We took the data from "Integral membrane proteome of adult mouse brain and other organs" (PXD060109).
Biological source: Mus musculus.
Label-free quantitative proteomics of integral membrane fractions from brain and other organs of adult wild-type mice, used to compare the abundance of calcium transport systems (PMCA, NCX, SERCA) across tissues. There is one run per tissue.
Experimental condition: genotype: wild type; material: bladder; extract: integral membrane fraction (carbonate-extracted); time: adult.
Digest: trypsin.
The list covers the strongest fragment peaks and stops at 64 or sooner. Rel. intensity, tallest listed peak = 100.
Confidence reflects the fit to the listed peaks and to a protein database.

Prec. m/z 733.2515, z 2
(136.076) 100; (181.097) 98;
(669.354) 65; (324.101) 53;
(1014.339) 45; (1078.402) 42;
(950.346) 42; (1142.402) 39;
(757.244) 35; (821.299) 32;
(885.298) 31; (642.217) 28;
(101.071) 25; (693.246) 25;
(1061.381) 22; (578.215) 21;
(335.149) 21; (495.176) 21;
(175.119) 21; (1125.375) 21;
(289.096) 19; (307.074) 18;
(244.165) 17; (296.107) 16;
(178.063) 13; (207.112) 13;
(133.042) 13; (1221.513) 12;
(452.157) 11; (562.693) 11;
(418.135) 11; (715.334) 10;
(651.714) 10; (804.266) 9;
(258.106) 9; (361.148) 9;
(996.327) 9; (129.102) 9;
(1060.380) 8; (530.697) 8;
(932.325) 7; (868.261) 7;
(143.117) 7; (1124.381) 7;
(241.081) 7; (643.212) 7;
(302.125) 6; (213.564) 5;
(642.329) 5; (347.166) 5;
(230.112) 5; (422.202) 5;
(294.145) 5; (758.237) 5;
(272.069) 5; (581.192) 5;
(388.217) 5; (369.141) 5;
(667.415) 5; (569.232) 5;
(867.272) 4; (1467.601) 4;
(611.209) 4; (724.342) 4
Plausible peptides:
1. YC(cam)QEQDM(ox)C(cam)C(cam)R | 0.99
Mods: carbamidomethylation on C2, oxidation on M7, carbamidomethylation on C8 and carbamidomethylation on C9
Molecular formula: C54H84N18O22S4
Precursor mass error: -0.4 ppm
Explained intensity: 64%
Backbone bonds with an ion: 9 of 9
Source protein: Tubulointerstitial nephritis antigen-like (Tinagl1, Q99JR5)
Protein's organism: Mus musculus
Peak labels:
101.07 → Imm-Q
133.04 → Imm-C(cam)
136.08 → Imm-Y
175.12 → y1
230.11 → internal-QE-CO
258.11 → internal-QE
289.10 → internal-C(cam)Q
296.11 → a2
324.10 → b2
335.15 → y2
418.14 → internal-C(cam)QE
452.16 → b3
495.18 → y3
562.69 → y8-H2O++
578.22 → y4-CH4SO
581.19 → b4
642.22 → y4
643.21 → y9-NH3++
651.71 → y9++
693.25 → y5-CH4SO
757.24 → y5
821.30 → y6-CH4SO
868.26 → y6-NH3
885.30 → y6
950.35 → y7-CH4SO
996.33 → y7-H2O
1014.34 → y7
1078.40 → y8-CH4SO
1124.38 → y8-H2O
1125.38 → y8-NH3
1142.40 → y8